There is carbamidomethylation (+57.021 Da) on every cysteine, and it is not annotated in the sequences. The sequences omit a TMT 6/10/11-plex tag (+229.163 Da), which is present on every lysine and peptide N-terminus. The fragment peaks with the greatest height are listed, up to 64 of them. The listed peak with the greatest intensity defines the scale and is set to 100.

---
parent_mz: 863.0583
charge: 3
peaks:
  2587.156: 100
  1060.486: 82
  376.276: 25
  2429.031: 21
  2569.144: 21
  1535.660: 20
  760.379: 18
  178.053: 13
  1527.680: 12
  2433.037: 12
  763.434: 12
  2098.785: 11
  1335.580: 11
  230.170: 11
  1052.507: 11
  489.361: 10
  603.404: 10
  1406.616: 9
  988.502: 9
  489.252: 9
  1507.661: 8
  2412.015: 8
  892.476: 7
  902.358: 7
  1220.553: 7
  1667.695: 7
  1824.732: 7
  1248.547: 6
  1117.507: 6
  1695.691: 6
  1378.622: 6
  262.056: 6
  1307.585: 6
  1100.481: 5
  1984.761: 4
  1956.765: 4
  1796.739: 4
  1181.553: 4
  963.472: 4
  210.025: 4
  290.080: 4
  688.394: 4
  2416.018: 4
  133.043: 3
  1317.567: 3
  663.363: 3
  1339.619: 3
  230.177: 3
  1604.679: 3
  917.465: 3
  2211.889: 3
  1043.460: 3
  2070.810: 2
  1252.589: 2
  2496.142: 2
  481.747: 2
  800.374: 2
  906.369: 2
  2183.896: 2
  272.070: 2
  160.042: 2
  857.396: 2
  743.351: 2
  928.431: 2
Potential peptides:
* GSDRDGGADGMSAECECNIK	99%
Chemical formula: C95[13C]8H169N29[15N]2O40S3 | Calculated mass: 2586.1514 Da | Precursor error: +0.6 ppm | Share of listed intensity explained: 76% | Bonds covered: 13 of 19 | Protein match: Desmoglein-1 (DSG1, Q02413) | Measured neutral mass: 2586.153 Da | Order taken from the database: G1-D3, R4-D5, G6-D9
Explained peaks: C(cam) immonium (133.04); cleaved tag (230.17); int EC-H2O (272.07); int EC (290.08); y1 (376.28); b3 (489.25); y2 (489.36); y3 (603.40); b5-NH3 (743.35); b5 (760.38); y4 (763.43); b6-NH3 (800.37); y5 (892.48); b8-NH3 (928.43); b9-NH3 (1043.46); y6 (1052.51); b9 (1060.49); b10-NH3 (1100.48); b10 (1117.51); y7 (1181.55); a11 (1220.55); b11 (1248.55); y8 (1252.59); a12 (1307.59); b12-H2O (1317.57); b12 (1335.58); y9 (1339.62); a13 (1378.62); b13 (1406.62); a14 (1507.66); y11 (1527.68); b14 (1535.66); a15 (1667.70); b15 (1695.69); a16 (1796.74); b16 (1824.73); a17 (1956.77); b17 (1984.76); a19 (2183.90); b19 (2211.89); p (2587.16)

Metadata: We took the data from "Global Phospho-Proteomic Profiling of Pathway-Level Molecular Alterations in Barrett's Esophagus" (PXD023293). Sample from Homo sapiens. Recorded for this sample: material: esophageal biopsy; multiplexed: Barrett's esophagus, paired adjacent normal and non-Barrett's control biopsies. Enzyme used for proteolysis: trypsin. Source instrument: Q Exactive HF-X. Note that fragments of known charge are reported as if singly charged.